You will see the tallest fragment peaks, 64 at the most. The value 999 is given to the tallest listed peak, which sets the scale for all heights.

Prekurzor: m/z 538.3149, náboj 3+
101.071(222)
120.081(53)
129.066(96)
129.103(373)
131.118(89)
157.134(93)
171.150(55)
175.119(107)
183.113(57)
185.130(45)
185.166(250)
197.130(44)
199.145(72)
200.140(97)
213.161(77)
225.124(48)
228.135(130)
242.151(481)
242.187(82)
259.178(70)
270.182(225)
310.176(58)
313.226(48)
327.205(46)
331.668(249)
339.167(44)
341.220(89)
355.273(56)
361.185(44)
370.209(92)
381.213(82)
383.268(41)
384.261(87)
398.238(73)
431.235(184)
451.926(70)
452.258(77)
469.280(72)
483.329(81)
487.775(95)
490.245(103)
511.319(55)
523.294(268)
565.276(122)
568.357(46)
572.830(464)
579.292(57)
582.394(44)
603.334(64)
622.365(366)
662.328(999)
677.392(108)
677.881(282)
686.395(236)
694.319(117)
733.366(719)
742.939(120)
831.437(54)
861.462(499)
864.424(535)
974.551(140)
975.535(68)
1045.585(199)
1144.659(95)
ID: GALQVVAIKAPGFGER (99%)
PTMs: none
Formula: C73H121N21O20
Calculated monoisotopic mass: 1611.9097 Da
Share of listed intensity explained: 72%
Protein: Chaperonin GroEL (groEL, Q72AL6)
Residues: 269-284
Species: Nitratidesulfovibrio vulgaris
Neutral mass: 1611.923 Da
Peaks accounted for: 662.328 (y6), 733.366 (y7), 861.462 (y8), 242.151 (b3), 572.830 (y11++), 622.365 (y12++), 677.881 (y13-NH3++), 523.294 (y10++), 331.668 (y6++), 686.395 (y13++), 101.071 (a2), 1045.585 (y10), 431.235 (y8++), 974.551 (y9), 228.135 (internal-QV), 565.276 (y5), 742.939 (y14++), 677.392 (y13-H2O++), 175.119 (y1), 490.245 (y4-H2O), 200.140 (internal-KA), 129.066 (b2), 487.775 (y9++), 1144.659 (y11), 157.134 (internal-AL-CO), 370.209 (b4), 341.220 (internal-LQV), 384.261 (internal-AIKA), 242.187 (internal-IK), 469.280 (b5), 199.145 (internal-VV), 171.150 (internal-VV-CO), 120.081 (F immonium), 313.226 (internal-AIK), 327.205 (internal-QVV), 185.130 (internal-AL), 361.185 (y3)
Likely interfering peptide: VIGIDFEGAR (2+), giving 213.161 (b2), 270.182 (b3), 383.268 (b4), 579.292 (y5), 694.319 (y6), 864.424 (y8)

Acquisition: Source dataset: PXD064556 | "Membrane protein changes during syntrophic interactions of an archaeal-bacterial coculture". The study's record names Nitratidesulfovibrio vulgaris str. Hildenborough and Methanococcus maripaludis S2. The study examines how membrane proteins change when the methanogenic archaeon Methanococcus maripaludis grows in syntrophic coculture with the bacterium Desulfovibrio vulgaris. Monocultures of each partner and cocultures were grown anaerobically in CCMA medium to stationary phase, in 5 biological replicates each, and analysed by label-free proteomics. Conditions of this sample: material: whole cells; medium: CCMA medium, anaerobic, 37 °C; time: stationary phase. enzyme=trypsin. The instrument in this experiment was Orbitrap Exploris 480; ions were fragmented by HCD.